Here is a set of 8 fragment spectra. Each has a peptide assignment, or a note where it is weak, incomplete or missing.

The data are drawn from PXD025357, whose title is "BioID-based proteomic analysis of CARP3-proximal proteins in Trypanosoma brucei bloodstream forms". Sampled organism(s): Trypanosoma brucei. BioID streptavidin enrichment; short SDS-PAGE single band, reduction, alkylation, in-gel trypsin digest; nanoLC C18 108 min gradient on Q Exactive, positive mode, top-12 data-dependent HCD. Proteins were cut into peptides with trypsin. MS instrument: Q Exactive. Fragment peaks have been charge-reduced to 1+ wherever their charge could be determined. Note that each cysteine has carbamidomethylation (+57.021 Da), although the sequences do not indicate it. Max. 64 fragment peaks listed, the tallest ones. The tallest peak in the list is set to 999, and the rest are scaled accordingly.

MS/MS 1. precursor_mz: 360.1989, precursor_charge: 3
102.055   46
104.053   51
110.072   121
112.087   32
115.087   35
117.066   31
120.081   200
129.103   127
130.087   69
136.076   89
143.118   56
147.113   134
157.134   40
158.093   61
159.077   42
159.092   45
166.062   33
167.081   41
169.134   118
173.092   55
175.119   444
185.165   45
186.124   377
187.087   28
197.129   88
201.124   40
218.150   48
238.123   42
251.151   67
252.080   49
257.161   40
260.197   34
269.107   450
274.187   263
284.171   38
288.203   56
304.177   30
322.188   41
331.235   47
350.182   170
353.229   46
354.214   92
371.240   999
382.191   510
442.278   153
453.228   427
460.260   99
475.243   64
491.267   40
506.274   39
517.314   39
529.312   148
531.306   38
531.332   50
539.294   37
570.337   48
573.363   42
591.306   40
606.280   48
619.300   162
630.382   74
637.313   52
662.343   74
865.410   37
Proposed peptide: MHLAPSAPVR (very strong)
Theoretical neutral mass: 1077.5753 Da | Order not fixed by the main ion series: M1-H2
Fragment matches:
m/z 104.053: imm. M
m/z 110.072: imm. H
m/z 112.087: imm. R-17
m/z 158.093: y1-17
m/z 159.077: int(SA)
m/z 169.134: int(PV-28)
m/z 175.119: y1
m/z 186.124: y3^2
m/z 197.129: int(PV)
m/z 251.151: int(HL)
m/z 257.161: y2-17
m/z 269.107: b2
m/z 274.187: y2
m/z 322.188: int(HLA)
m/z 353.229: y3-18
m/z 354.214: y3-17
m/z 371.240: y3
m/z 382.191: b3
m/z 442.278: y4
m/z 453.228: b4
m/z 529.312: y5
m/z 619.300: b6-18
m/z 637.313: b6

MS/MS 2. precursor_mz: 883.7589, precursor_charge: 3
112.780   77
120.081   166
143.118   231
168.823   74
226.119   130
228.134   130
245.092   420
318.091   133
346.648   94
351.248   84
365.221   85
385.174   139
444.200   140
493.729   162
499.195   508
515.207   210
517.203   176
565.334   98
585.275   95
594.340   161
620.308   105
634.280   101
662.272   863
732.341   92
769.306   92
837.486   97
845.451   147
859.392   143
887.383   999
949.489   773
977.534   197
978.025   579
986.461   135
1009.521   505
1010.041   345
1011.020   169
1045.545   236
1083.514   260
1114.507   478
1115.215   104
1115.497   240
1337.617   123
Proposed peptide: [Acetyl]-MFHGFPQVQVVSDDAPTGESIFAK (strong)
Theoretical neutral mass: 2648.2581 Da | Order not fixed by the main ion series: M1-G4, P6-Q7, S12-A15, P16-E19, S20-I21, F22-K24
Fragment matches:
m/z 120.081: imm. F
m/z 226.119: int(PQ)
m/z 228.134: int(QV)
m/z 318.091: int(SDD)
m/z 365.221: y3
m/z 444.200: b7^2
m/z 493.729: b8^2
m/z 515.207: b4
m/z 565.334: y5
m/z 634.280: a5
m/z 662.272: b5
m/z 859.392: a7
m/z 887.383: b7
m/z 949.489: y9
m/z 986.461: b8
m/z 1114.507: b9
m/z 1337.617: y13

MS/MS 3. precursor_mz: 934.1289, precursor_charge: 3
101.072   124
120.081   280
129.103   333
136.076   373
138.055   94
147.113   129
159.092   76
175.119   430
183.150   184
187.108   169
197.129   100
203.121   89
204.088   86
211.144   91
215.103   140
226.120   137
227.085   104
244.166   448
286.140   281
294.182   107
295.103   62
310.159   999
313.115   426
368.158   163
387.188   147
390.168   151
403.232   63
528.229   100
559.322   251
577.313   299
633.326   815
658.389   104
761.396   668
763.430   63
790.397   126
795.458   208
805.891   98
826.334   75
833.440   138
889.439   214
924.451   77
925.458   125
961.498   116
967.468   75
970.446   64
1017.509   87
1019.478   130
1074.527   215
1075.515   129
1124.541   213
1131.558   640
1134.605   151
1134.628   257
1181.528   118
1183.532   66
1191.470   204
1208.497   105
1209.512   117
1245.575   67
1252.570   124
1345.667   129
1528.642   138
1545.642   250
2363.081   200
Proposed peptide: DVATPSTSESVGNPITIGGGAQPQFVDR (strong)
Theoretical neutral mass: 2799.3675 Da | Order not fixed by the main ion series: D1-V2, P5-N13, P14-I17, G20-Q22, P23-D27
Fragment matches:
m/z 101.072: imm. Q
m/z 120.081: imm. F
m/z 175.119: y1
m/z 187.108: a2
m/z 215.103: b2
m/z 286.140: b3
m/z 387.188: b4
m/z 761.396: y6
m/z 1017.509: y9
m/z 1074.527: y10
m/z 1131.558: y11
m/z 1245.575: b13

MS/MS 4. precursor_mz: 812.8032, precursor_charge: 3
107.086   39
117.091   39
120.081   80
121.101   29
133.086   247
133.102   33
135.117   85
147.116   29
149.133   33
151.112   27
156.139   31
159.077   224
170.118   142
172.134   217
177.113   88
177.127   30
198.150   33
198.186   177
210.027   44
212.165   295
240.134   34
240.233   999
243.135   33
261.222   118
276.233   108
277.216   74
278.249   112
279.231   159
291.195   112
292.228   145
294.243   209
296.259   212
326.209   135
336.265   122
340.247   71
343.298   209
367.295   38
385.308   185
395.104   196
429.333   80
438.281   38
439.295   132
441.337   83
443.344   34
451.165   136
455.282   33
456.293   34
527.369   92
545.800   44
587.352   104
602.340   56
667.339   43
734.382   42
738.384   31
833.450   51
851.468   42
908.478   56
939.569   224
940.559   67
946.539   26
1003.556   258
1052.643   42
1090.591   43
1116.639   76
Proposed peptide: LEQGPAAAIGLSLVIGIVM[Oxidation]AEVLR (strong)
Theoretical neutral mass: 2435.3822 Da | Order not fixed by the main ion series: L1-E2, Q3-A7, L11-V14, A20-R24
Fragment matches:
m/z 243.135: b2
m/z 587.352: y5
m/z 667.339: b7
m/z 734.382: y6
m/z 738.384: b8
m/z 833.450: y7
m/z 851.468: b9
m/z 908.478: b10
m/z 946.539: y8
m/z 1003.556: y9
m/z 1052.643: y10-64
m/z 1090.591: b12-18
m/z 1116.639: y10

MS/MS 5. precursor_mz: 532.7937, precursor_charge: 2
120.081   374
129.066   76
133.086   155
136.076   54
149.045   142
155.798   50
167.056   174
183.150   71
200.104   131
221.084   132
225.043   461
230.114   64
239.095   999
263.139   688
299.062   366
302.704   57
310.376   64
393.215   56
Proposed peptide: GAALFTQLPF (strong)
Theoretical neutral mass: 1063.5702 Da | Order not fixed by the main ion series: G1-A2, L4-L8, P9-F10
Fragment matches:
m/z 120.081: imm. F
m/z 129.066: b2
m/z 200.104: b3
m/z 263.139: y2

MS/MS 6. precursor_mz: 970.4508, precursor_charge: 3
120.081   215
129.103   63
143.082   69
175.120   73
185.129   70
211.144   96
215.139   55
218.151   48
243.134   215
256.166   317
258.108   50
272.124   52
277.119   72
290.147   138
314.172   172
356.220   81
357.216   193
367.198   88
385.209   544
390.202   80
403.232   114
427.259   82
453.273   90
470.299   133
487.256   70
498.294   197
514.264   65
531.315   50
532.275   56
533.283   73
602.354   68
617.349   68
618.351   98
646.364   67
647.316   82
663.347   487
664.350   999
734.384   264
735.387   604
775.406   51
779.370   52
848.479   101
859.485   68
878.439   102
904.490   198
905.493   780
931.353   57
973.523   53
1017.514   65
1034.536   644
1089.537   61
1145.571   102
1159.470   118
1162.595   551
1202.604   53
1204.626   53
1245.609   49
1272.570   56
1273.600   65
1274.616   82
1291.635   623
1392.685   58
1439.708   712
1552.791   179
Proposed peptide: KAAEADDDDIDLFGETTEEELAALEAK (strong)
Theoretical neutral mass: 2908.3349 Da | Order not fixed by the main ion series: K1-D9, I10-D11, F13-E18, E19-L21, A23-E25, A26-K27
Fragment matches:
m/z 120.081: imm. F
m/z 129.103: y1-18
m/z 218.151: y2
m/z 487.256: y9^2
m/z 531.315: y5
m/z 602.354: y6
m/z 931.353: b9
m/z 973.523: y9
m/z 1159.470: b11
m/z 1272.570: b12

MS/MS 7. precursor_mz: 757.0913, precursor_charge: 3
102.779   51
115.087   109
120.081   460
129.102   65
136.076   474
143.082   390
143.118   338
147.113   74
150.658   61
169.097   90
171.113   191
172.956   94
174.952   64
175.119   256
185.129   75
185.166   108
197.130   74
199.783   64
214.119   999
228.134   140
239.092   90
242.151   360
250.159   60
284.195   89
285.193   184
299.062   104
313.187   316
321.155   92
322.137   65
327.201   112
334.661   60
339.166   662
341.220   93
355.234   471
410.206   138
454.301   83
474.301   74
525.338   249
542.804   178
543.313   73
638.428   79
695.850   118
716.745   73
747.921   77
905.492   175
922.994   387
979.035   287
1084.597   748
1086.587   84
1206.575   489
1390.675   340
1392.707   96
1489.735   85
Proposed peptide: AAAVLGIALVALGEDIGTEMAKR (strong)
Theoretical neutral mass: 2268.2512 Da | Order not fixed by the main ion series: L5-V10, A11-L12, G13-D15, I16-K22
Fragment matches:
m/z 115.087: a2
m/z 143.082: b2
m/z 175.119: y1
m/z 214.119: b3
m/z 242.151: int(AAV)
m/z 284.195: int(AVL)
m/z 285.193: a4
m/z 313.187: b4
m/z 341.220: int(AVLG)
m/z 355.234: int(AAVL)
m/z 695.850: y13^2
m/z 905.492: y8
m/z 979.035: y19^2
m/z 1206.575: y11
m/z 1390.675: y13

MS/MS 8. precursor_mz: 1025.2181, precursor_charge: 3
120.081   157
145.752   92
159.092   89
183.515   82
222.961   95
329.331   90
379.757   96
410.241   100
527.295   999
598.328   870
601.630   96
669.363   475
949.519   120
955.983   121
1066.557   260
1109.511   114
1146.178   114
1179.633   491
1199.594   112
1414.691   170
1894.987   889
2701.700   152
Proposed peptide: LPPLPSEAFVQPPQIQATTFELAAPAPSR (weak)
Fragment matches:
m/z 120.081: imm. F
m/z 527.295: y5
m/z 598.328: y6
m/z 669.363: y7
m/z 1179.633: b11
m/z 1894.987: y18